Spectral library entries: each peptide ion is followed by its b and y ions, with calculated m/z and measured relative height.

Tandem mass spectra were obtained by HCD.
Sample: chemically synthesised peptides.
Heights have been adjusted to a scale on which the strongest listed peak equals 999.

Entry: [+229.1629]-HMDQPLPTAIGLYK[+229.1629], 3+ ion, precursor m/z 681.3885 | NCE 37
307.152	90	b3++
355.226	70	y4++
367.229	150	b1
371.181	809	b4++
376.276	440	y1
419.708	529	b5++
476.250	210	b6++
498.270	80	b2
524.776	30	b7++
539.339	659	y2
546.337	20	y8++
575.300	40	b8++
610.818	20	b9++
613.297	490	b3
652.423	210	y3
709.445	909	y4
741.355	999	b4
822.529	250	y5
838.408	110	b5
893.566	110	y6
951.492	549	b6
994.613	60	y7
1091.666	350	y8
1149.592	10	b8
1220.630	20	b9

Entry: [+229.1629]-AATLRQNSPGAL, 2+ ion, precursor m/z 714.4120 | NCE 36
132.102	100	y1
203.139	140	y2
260.160	70	y3
301.207	599	b1
357.213	999	y4
372.244	450	b2
435.772	100	b6++
444.245	70	y5
473.292	330	b3
492.793	240	b7++
528.793	20	y10++
536.309	420	b8++
584.835	60	b9++
586.376	280	b4
613.346	420	b10++
648.865	400	b11++
686.347	20	y7
742.477	90	b5
842.448	60	y8
870.536	20	b6
955.532	60	y9
984.579	40	b7
1056.580	130	y10
1071.611	90	b8
1127.617	180	y11
1225.685	20	b10

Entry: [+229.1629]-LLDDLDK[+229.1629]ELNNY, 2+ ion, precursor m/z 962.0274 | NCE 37
296.124	20	y2
343.254	709	b1
410.167	10	y3
456.338	280	b2
571.365	809	b3
636.384	230	b7++
686.392	999	b4
700.906	769	b8++
757.448	260	b9++
799.476	160	b5
814.469	500	b10++
871.490	330	b11++
914.503	929	b6
1009.552	539	y6
1124.578	110	y7
1237.663	250	y8
1271.761	30	b7
1352.690	220	y9
1467.716	120	y10
1580.801	120	y11

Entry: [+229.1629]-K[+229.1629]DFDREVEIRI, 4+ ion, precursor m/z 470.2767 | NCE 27
132.102	60	y1
288.203	180	y2
294.218	100	b1++
351.731	480	b2++
374.222	260	b5+++
401.287	490	y3
417.236	130	b6+++
425.265	70	b3++
450.259	50	b7+++
457.775	649	y7++
482.779	929	b4++
493.273	999	b8+++
530.330	210	y4
530.968	80	b9+++
588.822	450	y9++
629.398	130	y5
646.336	80	y10++

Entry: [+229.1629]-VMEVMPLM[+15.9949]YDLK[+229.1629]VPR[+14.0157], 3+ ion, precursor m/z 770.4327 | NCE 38
189.135	220	y1
286.187	290	y2
329.239	509	b1
371.760	60	y4++
385.256	90	y3
428.303	999	y5++
460.279	230	b2
485.816	70	y6++
567.348	130	y7++
589.322	729	b3
640.865	30	y8++
688.390	969	b4
742.514	70	y4
745.934	130	y10++
811.454	40	y11++
819.431	999	b5
855.598	150	y5
860.988	20	y12++
916.483	40	b6
925.510	20	y13++
963.021	50	b12++
970.625	100	y6
991.030	40	y14++
1012.555	40	b13++
1029.567	120	b7
1133.688	120	y7
1490.860	40	y10

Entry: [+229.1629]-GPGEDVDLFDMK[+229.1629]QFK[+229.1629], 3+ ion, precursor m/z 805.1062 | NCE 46
287.192	569	b1
376.276	559	y1
384.244	40	b2
441.266	160	b3
504.834	30	y4++
523.344	390	y2
570.308	240	b4
651.403	230	y3
685.335	999	b5
757.944	30	y8++
784.404	80	b6
899.431	829	b7
1008.661	40	y4
1012.515	120	b8
1139.701	50	y5
1159.583	50	b9
1254.728	30	y6
1274.610	180	b10
1401.797	20	y7

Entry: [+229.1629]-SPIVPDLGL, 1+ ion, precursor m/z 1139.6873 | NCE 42
132.102	10	y1
189.123	50	y2
302.207	20	y3
317.202	999	b1
414.255	210	b2
514.287	40	y5
527.339	819	b3
626.407	110	b4
838.487	30	b6

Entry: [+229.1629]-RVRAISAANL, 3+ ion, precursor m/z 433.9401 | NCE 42
132.102	404	y1
193.639	32	b1++
246.145	53	y2
321.224	181	b3++
356.743	138	b4++
386.271	96	b1
413.285	138	b5++
456.801	914	b6++
485.340	32	b2
492.319	999	b7++
527.838	393	b8++
584.859	202	b9++
912.594	32	b6
983.631	32	b7

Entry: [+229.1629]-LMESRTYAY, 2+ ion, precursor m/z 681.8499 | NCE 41
182.081	420	y1
253.118	190	y2
343.254	709	b1
416.182	20	y3
423.739	210	b5++
474.295	659	b2
555.794	40	b7++
591.313	50	b8++
603.337	999	b3
673.330	110	y5
690.369	400	b4
760.362	529	y6
889.405	90	y7
1020.445	230	y8

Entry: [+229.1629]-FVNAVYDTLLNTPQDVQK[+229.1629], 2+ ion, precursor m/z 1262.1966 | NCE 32
376.276	411	y1
377.239	294	b1
476.307	323	b2
504.334	353	y2
590.350	323	b3
603.403	558	y3
661.387	470	b4
718.430	147	y4
760.456	735	b5
923.519	264	b6
943.541	999	y6
1038.546	588	b7
1044.589	264	y7
1139.593	176	b8
1158.632	353	y8
1252.677	294	b9
1271.716	206	y9
1365.762	206	b10
1384.800	59	y10
1479.804	147	b11
1485.847	176	y11
1580.852	88	b12
1600.874	88	y12

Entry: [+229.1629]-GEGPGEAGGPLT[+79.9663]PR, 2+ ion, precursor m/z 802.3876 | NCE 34
175.119	80	y1
272.172	999	y2
287.192	30	b1
416.234	110	b2
473.256	50	b3
627.330	20	b5
756.373	100	b6
827.410	40	b7
848.403	10	y8
884.431	30	b8
941.453	70	b9
1151.589	20	b11

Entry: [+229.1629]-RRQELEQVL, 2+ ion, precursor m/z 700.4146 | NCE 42
132.102	100	y1
231.170	90	y2
359.229	10	y3
400.240	410	b4++
456.782	120	b5++
521.304	999	b6++
542.372	40	b2
585.333	460	b7++
634.867	80	b8++
912.558	10	b5
1014.558	50	y8
1041.600	50	b6
1169.659	20	b7

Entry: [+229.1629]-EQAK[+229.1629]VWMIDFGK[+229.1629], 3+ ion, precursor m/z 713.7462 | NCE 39
359.213	358	b1
376.276	268	y1
433.297	492	y2
458.287	701	b4++
487.271	224	b2
507.821	790	b5++
558.308	134	b3
580.366	999	y3
600.861	999	b6++
666.381	701	b7++
695.393	597	y4
722.923	209	b8++
780.436	597	b9++
791.465	75	y9++
808.477	358	y5
826.984	75	y10++
853.971	60	b10++
882.481	45	b11++
891.013	89	y11++
915.566	89	b4
939.517	253	y6
1014.635	75	b5
1125.596	194	y7
1200.714	45	b6
1224.665	60	y8
1331.755	30	b7

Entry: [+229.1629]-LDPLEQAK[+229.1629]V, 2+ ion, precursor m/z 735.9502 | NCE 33
343.254	160	b1
458.281	999	b2
475.344	90	y2
507.313	20	y7++
546.381	70	y3
555.334	20	b3
668.418	40	b4
674.440	90	y4
677.411	190	b8++
797.461	70	b5
803.482	50	y5
916.567	30	y6
925.519	30	b6
996.556	30	b7
1013.619	500	y7
1128.646	80	y8